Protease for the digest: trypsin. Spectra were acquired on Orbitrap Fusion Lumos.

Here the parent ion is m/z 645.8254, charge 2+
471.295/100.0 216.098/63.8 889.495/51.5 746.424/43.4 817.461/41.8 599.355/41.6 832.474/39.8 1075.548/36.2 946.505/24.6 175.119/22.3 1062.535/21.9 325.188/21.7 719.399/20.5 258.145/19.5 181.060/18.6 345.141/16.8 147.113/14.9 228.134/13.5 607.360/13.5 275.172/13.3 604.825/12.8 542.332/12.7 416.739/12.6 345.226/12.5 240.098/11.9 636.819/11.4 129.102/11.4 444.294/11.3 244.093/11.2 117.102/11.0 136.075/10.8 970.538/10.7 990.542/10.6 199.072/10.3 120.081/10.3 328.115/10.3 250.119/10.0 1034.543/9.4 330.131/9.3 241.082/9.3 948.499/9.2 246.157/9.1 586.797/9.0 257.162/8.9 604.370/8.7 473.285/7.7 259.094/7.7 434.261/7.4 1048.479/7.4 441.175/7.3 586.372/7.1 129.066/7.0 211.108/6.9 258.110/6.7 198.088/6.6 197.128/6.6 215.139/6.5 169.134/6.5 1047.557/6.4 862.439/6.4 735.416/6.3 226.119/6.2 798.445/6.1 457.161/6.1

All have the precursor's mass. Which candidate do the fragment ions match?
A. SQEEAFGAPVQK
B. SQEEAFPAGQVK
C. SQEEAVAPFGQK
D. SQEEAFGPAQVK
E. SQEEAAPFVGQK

SQEEAFGAPVQK, candidate A.

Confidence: firm
Peak annotations: 147.11 (y1), 275.17 (y2), 471.30 (y4), 542.33 (y5), 599.36 (y6), 746.42 (y7), 817.46 (y8), 946.51 (y9), 1075.55 (y10), 216.10 (b2), 345.14 (b3), 129.10 (y1-H2O), 257.16 (y2-H2O), 258.15 (y2-NH3), 198.09 (b2-H2O), 199.07 (b2-NH3), 328.12 (b3-NH3), 457.16 (b4-NH3), 636.82 (precursor-H2O^2+), 129.07 (internal GA), 169.13 (internal PV-CO), 197.13 (internal PV), 226.12 (internal GAP), 228.13 (internal VQ), 240.10 (internal QE-H2O), 241.08 (internal EE-H2O), 258.11 (internal QE), 259.09 (internal EE), 325.19 (internal PVQ), 330.13 (internal EEA), 120.08 (Imm-F)